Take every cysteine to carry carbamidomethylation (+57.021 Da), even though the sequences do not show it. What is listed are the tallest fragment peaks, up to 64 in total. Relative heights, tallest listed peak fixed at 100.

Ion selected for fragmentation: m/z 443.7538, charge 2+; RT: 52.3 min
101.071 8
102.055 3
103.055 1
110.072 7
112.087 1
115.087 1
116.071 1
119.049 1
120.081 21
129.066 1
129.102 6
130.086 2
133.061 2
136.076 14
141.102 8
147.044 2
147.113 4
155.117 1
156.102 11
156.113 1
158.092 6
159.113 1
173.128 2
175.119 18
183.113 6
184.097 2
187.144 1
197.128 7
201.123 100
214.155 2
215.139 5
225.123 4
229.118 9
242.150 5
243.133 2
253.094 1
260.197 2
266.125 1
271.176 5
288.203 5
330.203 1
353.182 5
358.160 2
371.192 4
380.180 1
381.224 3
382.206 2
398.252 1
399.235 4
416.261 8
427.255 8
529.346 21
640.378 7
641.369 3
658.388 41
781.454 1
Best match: DIELQIR
Confidence in the match: 85%
PTMs: none; Formula: C38H67N11O13; Precursor error: +1.2 ppm; Intensity explained: 67%
Explained peaks: 201.123 a2 | 658.388 y5 | 529.346 y4 | 175.119 y1 | 229.118 b2 | 416.261 y3 | 101.071 imm. Q | 640.378 y5-18 | 158.092 y1-17 | 288.203 y2 | 271.176 y2-17 | 242.150 internal-LQ | 353.182 internal-ELQ-18 | 215.139 internal-IE-28 | 371.192 internal-ELQ | 399.235 y3-17 | 225.123 internal-IE-18 | 102.055 imm. E | 214.155 internal-LQ-28 | 243.133 internal-IE | 358.160 b3 | 112.087 imm. R-17 | 398.252 y3-18

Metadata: The sample was obtained from Mus musculus. Sample conditions: strain: C57BL/6J; material: hippocampus; time: 7 days after status epilepticus induction. For digestion, trypsin was used. Instrument | Q Exactive.